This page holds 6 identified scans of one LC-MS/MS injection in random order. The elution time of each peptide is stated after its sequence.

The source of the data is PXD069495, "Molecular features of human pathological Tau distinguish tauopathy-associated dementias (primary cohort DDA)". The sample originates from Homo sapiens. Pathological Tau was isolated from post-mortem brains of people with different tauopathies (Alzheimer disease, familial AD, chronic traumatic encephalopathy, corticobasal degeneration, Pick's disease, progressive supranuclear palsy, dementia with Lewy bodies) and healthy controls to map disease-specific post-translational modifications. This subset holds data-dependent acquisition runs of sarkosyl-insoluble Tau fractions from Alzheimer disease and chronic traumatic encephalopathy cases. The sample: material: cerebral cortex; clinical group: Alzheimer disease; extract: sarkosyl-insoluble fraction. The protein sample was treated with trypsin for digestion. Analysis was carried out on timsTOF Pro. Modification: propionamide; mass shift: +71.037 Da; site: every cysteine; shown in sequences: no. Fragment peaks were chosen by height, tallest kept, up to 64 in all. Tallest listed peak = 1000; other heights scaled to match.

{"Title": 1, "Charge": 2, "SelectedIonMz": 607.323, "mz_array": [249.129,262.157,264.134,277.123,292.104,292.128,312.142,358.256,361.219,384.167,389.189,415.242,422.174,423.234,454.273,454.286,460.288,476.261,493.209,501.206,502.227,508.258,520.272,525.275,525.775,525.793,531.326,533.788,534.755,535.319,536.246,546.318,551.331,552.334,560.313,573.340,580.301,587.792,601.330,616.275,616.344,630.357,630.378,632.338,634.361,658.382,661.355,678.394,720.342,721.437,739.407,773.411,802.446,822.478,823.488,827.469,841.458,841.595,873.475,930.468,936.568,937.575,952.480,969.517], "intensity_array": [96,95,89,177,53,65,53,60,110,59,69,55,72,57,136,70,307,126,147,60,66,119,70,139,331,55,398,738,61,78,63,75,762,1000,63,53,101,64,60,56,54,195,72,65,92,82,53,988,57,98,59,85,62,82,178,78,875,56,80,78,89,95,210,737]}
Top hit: FPQYFAVVSR
Estimated confidence: 0.99
Runners-up: -
Annotated peaks: y6 678.394 | y7 841.458 | y9++ 533.788 | y8 969.517 | y5 531.326 | y4 460.288 | y9-NH3++ 525.275 | y8-H2O++ 476.261 | a4 508.258 | y3 361.219 | QY-CO internal 264.134 | QY internal 292.128 | b4 536.246
RT (min): 64.3

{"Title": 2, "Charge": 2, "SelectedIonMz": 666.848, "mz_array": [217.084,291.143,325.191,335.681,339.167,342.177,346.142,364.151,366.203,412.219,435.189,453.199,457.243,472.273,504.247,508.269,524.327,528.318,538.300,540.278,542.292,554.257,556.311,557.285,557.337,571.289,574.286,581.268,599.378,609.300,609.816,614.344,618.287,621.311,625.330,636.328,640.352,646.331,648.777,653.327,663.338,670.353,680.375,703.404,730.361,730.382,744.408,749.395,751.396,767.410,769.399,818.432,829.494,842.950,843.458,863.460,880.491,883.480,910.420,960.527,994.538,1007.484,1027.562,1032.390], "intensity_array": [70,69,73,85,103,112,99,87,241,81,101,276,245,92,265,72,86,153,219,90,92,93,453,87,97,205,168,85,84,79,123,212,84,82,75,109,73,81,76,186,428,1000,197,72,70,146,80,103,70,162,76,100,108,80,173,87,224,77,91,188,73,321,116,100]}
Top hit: VTQQVNPIFSEA
Estimated confidence: 0.99
Runners-up: -
Annotated peaks: b6 670.353 | b5 556.311 | y6 663.338 | y4 453.199 | b4 457.243 | b8 880.491 | b5-H2O 538.300 | b6-NH3 653.327 | PIFSE internal 574.286 | b7 767.410 | a5 528.318 | b9 1027.562 | QVN internal 342.177 | b7-H2O 749.395 | y4-H2O 435.189 | FSE-H2O internal 346.142 | FSE internal 364.151 | b8-NH3 863.460 | NPI internal 325.191
RT (min): 61.6

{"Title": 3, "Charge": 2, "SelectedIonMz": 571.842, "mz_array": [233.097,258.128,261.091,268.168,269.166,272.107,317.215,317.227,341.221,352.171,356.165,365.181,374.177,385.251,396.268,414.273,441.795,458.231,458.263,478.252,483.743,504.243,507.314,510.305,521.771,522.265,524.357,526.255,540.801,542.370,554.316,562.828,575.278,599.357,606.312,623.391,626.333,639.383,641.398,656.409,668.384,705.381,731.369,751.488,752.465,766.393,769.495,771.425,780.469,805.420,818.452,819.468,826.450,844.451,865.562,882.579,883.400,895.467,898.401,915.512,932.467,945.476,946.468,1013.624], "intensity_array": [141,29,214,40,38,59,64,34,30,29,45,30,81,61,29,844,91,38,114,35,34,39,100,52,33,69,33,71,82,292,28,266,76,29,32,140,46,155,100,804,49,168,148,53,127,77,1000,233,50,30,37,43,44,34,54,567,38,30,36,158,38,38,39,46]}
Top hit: EMILNKPGLK
Estimated confidence: 0.99
Runners-up: -
Annotated peaks: y7 769.495 | y4 414.273 | y6 656.409 | y8 882.579 | y5 542.370 | prec-H2O++ 562.828 | b2 261.091 | y6-NH3 639.383 | a2 233.097 | y7-NH3 752.465 | y9++ 507.314 | y8++ 441.795 | b3 374.177 | y3 317.215 | y7++ 385.251 | y8-NH3 865.562 | y9 1013.624 | b3-H2O 356.165 | b7 826.450 | PGL internal 268.168 | ILN internal 341.221
RT (min): 31.4

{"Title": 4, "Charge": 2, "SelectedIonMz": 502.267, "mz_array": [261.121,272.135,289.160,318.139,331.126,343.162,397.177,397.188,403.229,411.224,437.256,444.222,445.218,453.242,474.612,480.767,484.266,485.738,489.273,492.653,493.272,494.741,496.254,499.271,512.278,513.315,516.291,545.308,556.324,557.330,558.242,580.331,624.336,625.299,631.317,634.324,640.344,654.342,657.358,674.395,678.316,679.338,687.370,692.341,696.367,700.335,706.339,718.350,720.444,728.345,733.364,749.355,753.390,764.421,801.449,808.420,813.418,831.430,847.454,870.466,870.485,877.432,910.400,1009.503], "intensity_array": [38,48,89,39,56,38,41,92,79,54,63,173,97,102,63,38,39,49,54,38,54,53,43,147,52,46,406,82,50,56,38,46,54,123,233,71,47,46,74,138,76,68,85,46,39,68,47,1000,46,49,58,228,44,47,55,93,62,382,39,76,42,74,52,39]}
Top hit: ATLSDQVNR
Estimated confidence: 0.99
Runners-up: -
Annotated peaks: y6 718.350 | y4 516.291 | y7 831.430 | y5 631.317 | y4-NH3 499.271 | y2 289.160 | y6-H2O 700.335 | y7-H2O 813.418 | SDQ internal 331.126 | y2-NH3 272.135 | DQV internal 343.162
RT (min): 16.2

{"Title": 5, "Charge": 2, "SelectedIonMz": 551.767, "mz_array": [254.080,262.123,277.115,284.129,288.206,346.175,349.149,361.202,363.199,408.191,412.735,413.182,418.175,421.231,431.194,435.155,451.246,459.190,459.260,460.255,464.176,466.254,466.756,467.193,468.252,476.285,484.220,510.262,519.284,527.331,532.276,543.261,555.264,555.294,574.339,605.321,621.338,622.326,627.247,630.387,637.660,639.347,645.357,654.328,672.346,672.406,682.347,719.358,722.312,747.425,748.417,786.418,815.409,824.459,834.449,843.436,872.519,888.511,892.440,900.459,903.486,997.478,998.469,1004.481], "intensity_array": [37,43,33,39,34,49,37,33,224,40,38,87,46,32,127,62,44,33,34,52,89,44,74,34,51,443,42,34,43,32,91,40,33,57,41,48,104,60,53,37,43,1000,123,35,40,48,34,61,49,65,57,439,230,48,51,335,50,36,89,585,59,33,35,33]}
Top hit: DSGGFYITSR
Estimated confidence: 0.99
Runners-up: -
Annotated peaks: y5 639.347 | y8 900.459 | y4 476.285 | y6 786.418 | y7 843.436 | y3 363.199 | y5-H2O 621.338 | b5 464.176 | y5-NH3 622.326 | b6 627.247 | y3-NH3 346.175 | b7-H2O 722.312 | SGGF internal 349.149 | y4-NH3 459.260
RT (min): 40.0

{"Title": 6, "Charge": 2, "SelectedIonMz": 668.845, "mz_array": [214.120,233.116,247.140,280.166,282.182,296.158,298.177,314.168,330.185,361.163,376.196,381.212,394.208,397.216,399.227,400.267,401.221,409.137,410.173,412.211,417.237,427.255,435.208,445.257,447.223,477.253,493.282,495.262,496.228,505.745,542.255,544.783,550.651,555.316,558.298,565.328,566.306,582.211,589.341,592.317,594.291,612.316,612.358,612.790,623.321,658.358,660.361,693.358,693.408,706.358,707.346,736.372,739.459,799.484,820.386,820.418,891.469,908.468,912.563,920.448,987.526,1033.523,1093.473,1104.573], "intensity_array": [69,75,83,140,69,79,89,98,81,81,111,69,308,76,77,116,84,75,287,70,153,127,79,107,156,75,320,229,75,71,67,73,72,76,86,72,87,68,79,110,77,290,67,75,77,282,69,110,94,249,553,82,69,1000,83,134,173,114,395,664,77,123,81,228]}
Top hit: VNPTVFFDIAVD
Estimated confidence: 0.99
Runners-up: -
Annotated peaks: b8 920.448 | PTVFFD internal 707.346 | b5-H2O 493.282 | b4-H2O 394.208 | FFD internal 410.173 | b6 658.358 | TVFF internal 495.262 | b10 1104.573 | FDIA internal 447.223 | y4 417.237 | PTV-H2O internal 280.166 | b9 1033.523 | PTVFF internal 592.317 | PTV internal 298.177 | y4-H2O 399.227 | y2 233.116 | b4 412.211 | b2 214.120
RT (min): 98.5